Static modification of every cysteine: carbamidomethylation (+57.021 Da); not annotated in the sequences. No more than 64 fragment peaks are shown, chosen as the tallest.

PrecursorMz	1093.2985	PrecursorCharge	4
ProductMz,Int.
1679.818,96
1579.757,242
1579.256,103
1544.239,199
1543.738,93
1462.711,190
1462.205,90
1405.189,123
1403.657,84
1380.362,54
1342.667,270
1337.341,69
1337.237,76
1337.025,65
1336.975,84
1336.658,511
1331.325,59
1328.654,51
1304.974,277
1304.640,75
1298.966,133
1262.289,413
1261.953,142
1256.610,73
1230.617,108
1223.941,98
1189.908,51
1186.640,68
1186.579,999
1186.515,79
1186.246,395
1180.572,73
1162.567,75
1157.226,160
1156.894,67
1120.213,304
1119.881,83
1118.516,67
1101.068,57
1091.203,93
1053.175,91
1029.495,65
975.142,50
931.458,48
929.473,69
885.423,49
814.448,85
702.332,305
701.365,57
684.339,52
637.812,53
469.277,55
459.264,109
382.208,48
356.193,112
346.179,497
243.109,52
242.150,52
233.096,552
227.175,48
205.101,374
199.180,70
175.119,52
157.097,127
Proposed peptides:
1) TMLLQNIAQSIAYNHPDCVLMVLLIDERPEEVTEMQR | 99%
Monoisotopic mass: 4369.1579 Da
Explained intensity: 81%
Observed mass: 4369.165 Da
Stretches of unproven order: T1-M2, S10-I11, P16-D17, C18-V19, L20-V22, L23-D26, P29-Q36
Fragment assignments: y1+ = 175.12, int. LL-CO = 199.18, a2+ = 205.10, int. LL = 227.18, b2+ = 233.10, int. LQ = 242.15, int. QN = 243.11, b3+ = 346.18, int. LQN = 356.19, b4+ = 459.26, int. LLQN = 469.28, y10++ = 637.81, b6-NH3+ = 684.34, b6+ = 701.37, y11++ = 702.33, b7+ = 814.45, y15++ = 929.47, y24+++ = 975.14, y25+++ = 1029.50, y26+++ = 1053.18, y18++ = 1101.07, y9+ = 1118.52, y28+++ = 1119.88, y28+++ 13C = 1120.21, y29+++ = 1162.57, y30+++ = 1186.25, y30+++ 13C = 1186.58, y31+++ = 1223.94, y20++ = 1230.62, y10-H2O+ = 1256.61, y32+++ = 1261.95, y32+++ 13C = 1262.29, y33+++ = 1304.64, y33+++ 13C = 1304.97, y22++ = 1336.66, y11+ = 1403.66, y23++ = 1405.19, y24++ = 1462.21, y24++ 13C = 1462.71, y25++ = 1543.74, y25++ 13C = 1544.24, y26++ = 1579.26, y26++ 13C = 1579.76

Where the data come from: Sample species: Escherichia coli. Sample conditions: run type: fraction series; strain: K12; material: affinity pull-down eluate from cell lysate; genotype: SPA-tagged yacL; treatment: anti-FLAG pull-down, bait YacL; extract: sulfo-SDA crosslinked tryptic peptides, peptide size exclusion fraction; fraction: SEC fraction 05. Protein digestion was performed with trypsin. The instrument used was Orbitrap Fusion Lumos.